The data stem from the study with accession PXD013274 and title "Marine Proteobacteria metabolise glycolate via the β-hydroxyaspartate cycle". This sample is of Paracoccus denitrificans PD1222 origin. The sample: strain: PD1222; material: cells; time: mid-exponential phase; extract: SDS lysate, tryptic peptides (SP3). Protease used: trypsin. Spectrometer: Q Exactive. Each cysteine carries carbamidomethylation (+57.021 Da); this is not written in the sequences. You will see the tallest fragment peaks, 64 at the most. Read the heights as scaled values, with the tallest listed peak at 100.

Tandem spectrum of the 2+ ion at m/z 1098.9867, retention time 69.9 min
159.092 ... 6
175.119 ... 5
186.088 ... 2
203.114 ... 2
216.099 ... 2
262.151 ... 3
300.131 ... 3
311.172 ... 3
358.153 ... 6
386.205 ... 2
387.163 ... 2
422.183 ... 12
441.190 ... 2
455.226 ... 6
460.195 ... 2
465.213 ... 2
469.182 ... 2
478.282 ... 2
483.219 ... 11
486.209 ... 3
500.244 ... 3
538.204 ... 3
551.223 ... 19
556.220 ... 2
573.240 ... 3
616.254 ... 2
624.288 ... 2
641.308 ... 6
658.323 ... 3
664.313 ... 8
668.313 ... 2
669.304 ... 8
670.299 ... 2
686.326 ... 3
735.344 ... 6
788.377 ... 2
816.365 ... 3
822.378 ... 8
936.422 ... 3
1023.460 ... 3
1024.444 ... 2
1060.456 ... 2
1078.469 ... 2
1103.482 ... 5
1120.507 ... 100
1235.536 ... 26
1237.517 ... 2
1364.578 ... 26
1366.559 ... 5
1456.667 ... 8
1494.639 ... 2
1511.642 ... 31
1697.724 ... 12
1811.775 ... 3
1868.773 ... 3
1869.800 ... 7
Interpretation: LSQGNWFEDPSNSAIECSR
How sure: 0.99
Mods: only the fixed ones | Theoretical neutral mass: 2195.9542 Da | Share of listed intensity explained: 83% | Cleavages seen: 16 of 18 | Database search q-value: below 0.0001 | Source protein: CreA family protein (Pden_0817, A1B085) | Residues: 60-78 | Measured neutral mass: 2195.959 Da | Stretches of unproven order: L1-Q3
Peak annotations: 1120.507 y(10), 1511.642 y(13), 1235.536 y(11), 1364.578 y(12), 551.223 y(4), 1697.724 y(14), 422.183 y(3), 483.219 b(5)-NH3, 664.313 y(5), 822.378 y(7), 669.304 b(6)-NH3, 358.153 GNW internal, 735.344 y(6), 159.092 immonium W, 175.119 y(1), 1103.482 y(10)-NH3, 936.422 y(8), 1023.460 y(9), 816.365 b(7)-NH3, 686.326 b(6), 300.131 QGN internal, 1868.773 y(16), 1811.775 y(15), 262.151 y(2), 311.172 b(3)-H2O, 500.244 b(5), 486.209 QGNW internal, 186.088 QG internal, 216.099 SQ internal, 1494.639 y(13)-NH3, 387.163 SQGN internal, 668.313 b(6)-H2O, 386.205 b(4)